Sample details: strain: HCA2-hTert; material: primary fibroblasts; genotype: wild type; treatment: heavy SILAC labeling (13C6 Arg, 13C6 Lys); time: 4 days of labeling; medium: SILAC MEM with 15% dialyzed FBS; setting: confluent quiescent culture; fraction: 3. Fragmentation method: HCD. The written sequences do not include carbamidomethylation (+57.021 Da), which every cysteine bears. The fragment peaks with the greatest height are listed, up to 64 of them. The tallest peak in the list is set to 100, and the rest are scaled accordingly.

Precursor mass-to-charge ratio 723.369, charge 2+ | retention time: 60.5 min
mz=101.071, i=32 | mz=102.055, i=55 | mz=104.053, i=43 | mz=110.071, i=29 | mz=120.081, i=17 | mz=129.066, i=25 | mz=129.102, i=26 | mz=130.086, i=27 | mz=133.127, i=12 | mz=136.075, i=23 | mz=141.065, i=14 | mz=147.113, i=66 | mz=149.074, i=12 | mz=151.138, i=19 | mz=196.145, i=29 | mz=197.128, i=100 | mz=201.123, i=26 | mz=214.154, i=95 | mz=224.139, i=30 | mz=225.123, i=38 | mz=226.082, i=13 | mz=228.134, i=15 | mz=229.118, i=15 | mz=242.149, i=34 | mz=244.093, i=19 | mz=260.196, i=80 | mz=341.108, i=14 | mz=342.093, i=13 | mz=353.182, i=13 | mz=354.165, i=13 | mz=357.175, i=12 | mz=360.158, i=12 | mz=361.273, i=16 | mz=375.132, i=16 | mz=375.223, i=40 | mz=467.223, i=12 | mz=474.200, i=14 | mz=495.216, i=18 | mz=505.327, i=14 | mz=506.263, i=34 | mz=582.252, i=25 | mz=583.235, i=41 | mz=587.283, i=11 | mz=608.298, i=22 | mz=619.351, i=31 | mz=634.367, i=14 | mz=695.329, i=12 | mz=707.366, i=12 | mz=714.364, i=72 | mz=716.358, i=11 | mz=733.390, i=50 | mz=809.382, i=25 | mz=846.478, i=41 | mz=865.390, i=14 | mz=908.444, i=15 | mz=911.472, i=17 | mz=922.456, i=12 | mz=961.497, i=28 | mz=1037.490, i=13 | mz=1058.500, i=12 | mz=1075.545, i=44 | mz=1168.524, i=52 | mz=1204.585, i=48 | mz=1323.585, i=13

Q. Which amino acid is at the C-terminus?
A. Lysine, K.

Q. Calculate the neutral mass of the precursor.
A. 1444.723 Da, obtained as 2 × (m/z − 1.00728).

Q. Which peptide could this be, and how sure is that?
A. QLENDLNLMDIK
Estimated confidence: 99%

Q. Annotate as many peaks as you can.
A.
y(1) 147.113
y(2) 260.196
y(3) 375.223
y(4) 506.263
y(5) 619.351
y(6) 733.390
y(7) 846.478
y(8) 961.497
y(9) 1075.545
y(10) 1204.585
b(2) 242.149
y(1)-H2O 129.102
y(1)-NH3 130.086
y(6)-NH3 716.358
b(2)-H2O 224.139
b(2)-NH3 225.123
b(3)-H2O 353.182
b(3)-NH3 354.165
b(4)-H2O 467.223
b(5)-H2O 582.252
b(5)-NH3 583.235
b(6)-H2O 695.329
b(7)-H2O 809.382
b(8)-H2O 922.456
b(10)-H2O 1168.524
a(1) 101.071
a(2) 214.154
p-H2O++ 714.364
internal DL-CO 201.123
internal EN-H2O 226.082
internal LN 228.134
internal DL 229.118
internal EN 244.093
internal LEN 357.175
internal LMD 360.158
internal NLMD 474.200
immonium E 102.055
immonium M 104.053

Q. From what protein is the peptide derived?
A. Ras GTPase-activating-like protein IQGAP1 (IQGAP1, P46940), residues 905 to 916.

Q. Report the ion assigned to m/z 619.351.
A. m/z 619.351 = y(5); the last 5 residues (LMDIK), charge 1+.

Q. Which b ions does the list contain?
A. b2.